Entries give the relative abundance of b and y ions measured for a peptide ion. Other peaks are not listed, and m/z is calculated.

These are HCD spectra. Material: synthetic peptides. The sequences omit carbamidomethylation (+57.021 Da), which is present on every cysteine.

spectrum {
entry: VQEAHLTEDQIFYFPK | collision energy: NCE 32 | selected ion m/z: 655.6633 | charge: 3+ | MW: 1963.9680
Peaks
147.113 [10.0%][y1] 228.134 [23.0%][b2] 244.166 [100.0%][y2]
283.140 [9.0%][b5(2+)] 339.682 [1.0%][b6(2+)] 351.186 [4.0%][y5(2+)]
357.177 [4.0%][b3] 390.206 [2.0%][b7(2+)] 391.234 [32.0%][y3]
454.727 [2.0%][b8(2+)] 512.241 [10.0%][b9(2+)] 554.297 [24.0%][y4]
565.273 [11.0%][b5] 576.270 [8.0%][b10(2+)] 632.812 [1.0%][b11(2+)]
678.357 [9.0%][b6] 701.366 [57.0%][y5] 769.388 [7.0%][y12(2+)]
779.405 [5.0%][b7] 804.906 [2.0%][y13(2+)] 814.450 [20.0%][y6]
861.412 [3.0%][b14(2+)] 869.428 [7.0%][y14(2+)] 908.447 [7.0%][b8]
933.457 [4.0%][y15(2+)] 942.508 [5.0%][y7] 1023.474 [14.0%][b9]
1057.535 [5.0%][y8] 1151.533 [21.0%][b10] 1186.578 [5.0%][y9]
1264.617 [3.0%][b11] 1287.626 [8.0%][y10] 1400.710 [5.0%][y11]
}

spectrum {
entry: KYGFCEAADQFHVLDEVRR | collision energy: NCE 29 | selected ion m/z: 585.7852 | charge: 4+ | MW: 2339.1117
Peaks
175.119 [20.8%][y1] 215.648 [54.2%][y3(2+)] 280.169 [41.7%][y4(2+)]
292.166 [12.5%][b2] 341.861 [16.7%][y8(3+)] 390.884 [12.5%][y9(3+)]
393.168 [12.5%][b6(2+)] 394.225 [12.5%][y6(2+)] 428.687 [8.3%][b7(2+)]
433.570 [12.5%][y10(3+)] 443.759 [29.2%][y7(2+)] 471.913 [16.7%][y11(3+)]
495.592 [16.7%][y12(3+)] 496.255 [25.0%][b4] 512.288 [79.2%][y8(2+)]
519.271 [12.5%][y13(3+)] 521.719 [4.2%][b9(2+)] 559.331 [12.5%][y4]
615.628 [25.0%][y15(3+)] 649.852 [54.2%][y10(2+)] 656.286 [16.7%][b5]
664.651 [4.2%][y16(3+)] 683.658 [8.3%][y17(3+)] 707.365 [75.0%][y11(2+)]
727.812 [8.3%][b12(2+)] 738.013 [20.8%][y18(3+)] 742.884 [100.0%][y12(2+)]
778.402 [70.8%][y13(2+)] 785.329 [33.3%][b6] 842.924 [50.0%][y14(2+)]
856.366 [20.8%][b7] 891.401 [16.7%][b15(2+)] 922.939 [37.5%][y15(2+)]
927.403 [12.5%][b8] 955.923 [8.3%][b16(2+)] 1024.984 [8.3%][y17(2+)]
1042.430 [16.7%][b9] 1170.488 [4.2%][b10]
}

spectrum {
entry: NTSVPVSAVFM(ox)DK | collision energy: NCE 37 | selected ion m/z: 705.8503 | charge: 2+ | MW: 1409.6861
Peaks
147.113 [4.8%][y1] 216.098 [100.0%][b2] 262.140 [8.3%][y2]
303.130 [11.9%][b3] 409.175 [19.0%][y3] 505.255 [6.0%][y9(2+)]
556.244 [39.3%][y4] 655.312 [14.3%][y5] 726.349 [11.9%][y6]
813.381 [27.4%][y7] 912.450 [7.1%][y8] 1009.502 [71.4%][y9]
1108.571 [3.6%][y10] 1195.603 [3.6%][y11]
}

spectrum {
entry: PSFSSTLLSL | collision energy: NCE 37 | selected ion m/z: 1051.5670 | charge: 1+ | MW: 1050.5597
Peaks
185.092 [100.0%][b2] 219.134 [12.0%][y2] 332.160 [49.0%][b3]
419.193 [62.0%][b4] 506.225 [16.0%][b5] 607.272 [13.0%][b6]
}

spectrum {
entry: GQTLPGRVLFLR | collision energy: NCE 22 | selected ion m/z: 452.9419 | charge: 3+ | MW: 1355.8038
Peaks
186.087 [16.0%][b2] 287.135 [5.0%][b3] 430.777 [1.0%][y7(2+)]
435.271 [2.0%][y3] 479.303 [59.0%][y8(2+)] 535.845 [19.0%][y9(2+)]
586.369 [100.0%][y10(2+)]
}

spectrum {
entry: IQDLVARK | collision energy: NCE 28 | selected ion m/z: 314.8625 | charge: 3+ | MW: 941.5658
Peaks
147.113 [11.0%][y1] 187.629 [2.0%][y3(2+)] 237.163 [5.0%][y4(2+)]
242.150 [8.0%][b2] 293.705 [15.0%][y5(2+)] 303.214 [10.0%][y2]
351.219 [10.0%][y6(2+)] 357.177 [24.0%][b3] 374.251 [100.0%][y3]
415.248 [3.0%][y7(2+)] 473.319 [86.0%][y4] 586.404 [31.0%][y5]
701.430 [16.0%][y6]
}

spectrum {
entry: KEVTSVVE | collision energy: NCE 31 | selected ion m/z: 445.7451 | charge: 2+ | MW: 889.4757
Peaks
148.060 [100.0%][y1] 247.129 [42.0%][y2] 258.145 [11.0%][b2]
357.213 [17.0%][b3] 545.293 [25.0%][b5] 644.361 [71.0%][b6]
}

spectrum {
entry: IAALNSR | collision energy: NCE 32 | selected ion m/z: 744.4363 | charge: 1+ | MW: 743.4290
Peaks
175.119 [90.0%][y1] 185.128 [40.0%][b2] 256.166 [100.0%][b3]
262.151 [23.0%][y2] 369.250 [19.0%][b4] 376.194 [14.0%][y3]
560.315 [10.0%][y5]
}

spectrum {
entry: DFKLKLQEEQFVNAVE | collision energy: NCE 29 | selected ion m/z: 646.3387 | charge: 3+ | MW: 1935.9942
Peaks
148.060 [100.0%][y1] 247.129 [33.9%][y2] 263.103 [8.5%][b2]
391.198 [6.8%][b3] 504.282 [11.9%][b4] 566.306 [5.1%][b9(2+)]
630.335 [40.7%][b10(2+)] 703.869 [76.3%][b11(2+)] 753.404 [37.3%][b12(2+)]
810.425 [57.6%][b13(2+)] 845.944 [71.2%][b14(2+)] 895.478 [5.1%][b15(2+)]
}

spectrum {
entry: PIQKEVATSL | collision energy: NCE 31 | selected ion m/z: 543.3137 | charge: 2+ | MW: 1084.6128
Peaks
132.102 [35.0%][y1] 211.144 [39.0%][b2] 219.134 [100.0%][y2]
298.674 [2.0%][b5(2+)] 320.182 [16.0%][y3] 339.203 [27.0%][b3]
348.208 [2.0%][b6(2+)] 383.727 [6.0%][b7(2+)] 391.219 [3.0%][y4]
434.250 [9.0%][b8(2+)] 467.298 [9.0%][b4] 477.766 [13.0%][b9(2+)]
490.287 [2.0%][y5] 596.340 [18.0%][b5] 695.409 [27.0%][b6]
747.425 [13.0%][y7] 766.446 [37.0%][b7] 867.493 [36.0%][b8]
875.483 [46.0%][y8] 954.525 [14.0%][b9] 988.567 [16.0%][y9]
}

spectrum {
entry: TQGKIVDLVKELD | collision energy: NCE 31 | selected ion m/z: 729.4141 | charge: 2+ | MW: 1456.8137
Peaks
134.045 [10.0%][y1] 230.114 [62.0%][b2] 247.129 [10.0%][y2]
287.135 [18.0%][b3] 376.171 [6.0%][y3] 415.230 [15.0%][b4]
428.250 [6.0%][b8(2+)] 477.785 [3.0%][b9(2+)] 504.266 [58.0%][y4]
528.314 [33.0%][b5] 541.832 [6.0%][b10(2+)] 586.350 [7.0%][y10(2+)]
603.335 [16.0%][y5] 606.353 [100.0%][b11(2+)] 614.861 [22.0%][y11(2+)]
627.382 [23.0%][b6] 662.895 [47.0%][b12(2+)] 678.890 [4.0%][y12(2+)]
716.419 [13.0%][y6] 742.409 [24.0%][b7] 831.446 [18.0%][y7]
855.493 [25.0%][b8] 930.514 [22.0%][y8] 954.562 [63.0%][b9]
1043.598 [22.0%][y9] 1082.657 [10.0%][b10] 1211.699 [5.0%][b11]
1228.715 [26.0%][y11]
}